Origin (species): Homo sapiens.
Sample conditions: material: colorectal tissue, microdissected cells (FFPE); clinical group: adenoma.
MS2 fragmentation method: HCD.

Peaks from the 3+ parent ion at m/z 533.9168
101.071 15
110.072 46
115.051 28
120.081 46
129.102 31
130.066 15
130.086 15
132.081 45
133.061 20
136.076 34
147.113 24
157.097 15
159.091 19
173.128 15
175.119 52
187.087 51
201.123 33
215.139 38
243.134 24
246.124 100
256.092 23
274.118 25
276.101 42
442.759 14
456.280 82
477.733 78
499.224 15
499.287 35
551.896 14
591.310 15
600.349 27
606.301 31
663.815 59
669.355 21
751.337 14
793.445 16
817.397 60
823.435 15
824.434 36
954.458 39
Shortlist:
#1 SWDSAVHGC(+57.02)PQLSR (prob. 90%)
Theoretical neutral mass: 1598.7260 Da
Precursor error: +1.6 ppm
Backbone bonds with an ion: 6 of 13
Protein match: Kinesin-like protein KIF13B (KIF13B, Q9NQT8)
Protein positions: 1226-1239
Taxon: Homo sapiens
Neutral mass: 1598.729 Da
Residues the ladder does not order: S1-W2, S4-V6, G8-C9, P10-S13
Peak assignments: 101.071: imm Q, 110.072: imm H, 159.091: imm W, 173.128: internal-LS-28, 175.119: y1, 201.123: internal-LS, 246.124: a2, 274.118: b2, 477.733: y8^2+, 600.349: y5, 606.301: y11^2+, 663.815: y12^2+, 817.397: y7, 954.458: y8